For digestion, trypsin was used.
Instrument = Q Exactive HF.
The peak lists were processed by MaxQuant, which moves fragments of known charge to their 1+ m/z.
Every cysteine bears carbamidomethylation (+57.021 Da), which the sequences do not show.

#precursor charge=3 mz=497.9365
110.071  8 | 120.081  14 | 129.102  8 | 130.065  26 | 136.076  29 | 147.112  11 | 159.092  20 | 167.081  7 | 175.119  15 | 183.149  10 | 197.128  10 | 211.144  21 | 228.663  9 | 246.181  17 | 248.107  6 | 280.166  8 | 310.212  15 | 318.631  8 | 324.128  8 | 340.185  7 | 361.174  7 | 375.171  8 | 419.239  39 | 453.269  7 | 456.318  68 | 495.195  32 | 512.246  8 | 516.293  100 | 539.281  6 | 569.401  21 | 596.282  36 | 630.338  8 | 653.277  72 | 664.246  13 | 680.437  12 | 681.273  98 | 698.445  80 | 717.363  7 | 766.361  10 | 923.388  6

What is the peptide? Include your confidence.
DAHGNWIELPLVK [99%]

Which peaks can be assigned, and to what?
H immonium at 110.071, y(1)-18 at 129.102, y(1) at 147.112, W immonium at 159.092, internal-LP-28 at 183.149, internal-LP at 211.144, y(4)^2 at 228.663, y(2) at 246.181, internal-PLV at 310.212, b(3) at 324.128, internal-ELP at 340.185, internal-IELP at 453.269, y(4) at 456.318, b(5) at 495.195, y(5) at 569.401, a(6) at 653.277, b(6)-17 at 664.246, y(6)-18 at 680.437, b(6) at 681.273, y(6) at 698.445, b(8) at 923.388

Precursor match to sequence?
A theoretical m/z of 497.9367 puts the error at -0.3 ppm.